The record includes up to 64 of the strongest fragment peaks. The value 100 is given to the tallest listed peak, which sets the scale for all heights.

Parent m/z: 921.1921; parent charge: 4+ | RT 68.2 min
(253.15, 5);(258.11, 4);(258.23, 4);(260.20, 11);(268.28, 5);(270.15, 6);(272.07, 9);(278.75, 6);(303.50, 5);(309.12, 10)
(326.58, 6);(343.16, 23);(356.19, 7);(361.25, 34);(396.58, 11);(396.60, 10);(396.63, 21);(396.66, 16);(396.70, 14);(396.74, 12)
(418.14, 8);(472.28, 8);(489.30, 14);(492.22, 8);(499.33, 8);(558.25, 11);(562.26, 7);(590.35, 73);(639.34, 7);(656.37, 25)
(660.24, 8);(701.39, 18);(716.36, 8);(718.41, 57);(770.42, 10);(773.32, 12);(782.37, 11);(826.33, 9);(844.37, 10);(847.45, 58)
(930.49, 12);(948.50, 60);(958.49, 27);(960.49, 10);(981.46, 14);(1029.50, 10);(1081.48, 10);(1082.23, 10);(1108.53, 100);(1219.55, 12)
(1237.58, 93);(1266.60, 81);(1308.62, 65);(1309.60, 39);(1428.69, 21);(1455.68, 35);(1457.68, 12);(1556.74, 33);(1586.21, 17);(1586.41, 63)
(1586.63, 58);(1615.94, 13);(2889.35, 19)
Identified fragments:
y2 +IK	260.20
y3 +T	361.25
y4 +Q	489.30
y5 +T	590.35
y6 +Q	718.41
y7 +E	847.45
y8 +T	948.50
y9 +C[Carbamidomethyl]	1108.53
y10 +E	1237.58
y11 +A	1308.62
y12 +F	1455.68
b6	656.37
b7 +N	770.42
b12	1428.69
b13 +Q	1556.74
y4-NH3	472.28
y6-NH3	701.39
y8-H2O	930.49
y10-H2O	1219.55
b6-NH3	639.34
QE internal	258.11
LDN internal	343.16
NQL internal	356.19
C[Carbamidomethyl]QE internal	418.14
Ranked matches:
#1 TKNQLANQC[Carbamidomethyl]QEIQSQLDNLFAEC[Carbamidomethyl]TEQTQTIK [0.99]
Matched intensity: 56%; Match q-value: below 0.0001; Protein's organism: Schistosoma mansoni
Likely interfering peptide: SPPTGYILEYC[Carbamidomethyl]TLPSTGYEPTTWK (3+), giving b7 716.36, b9 958.49, y8 981.46, y11 1266.60

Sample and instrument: Sample origin: Schistosoma mansoni. Conditions of this sample: material: esophageal fragment; time: adult, 45 days after mouse infection. Proteolytic enzyme: trypsin.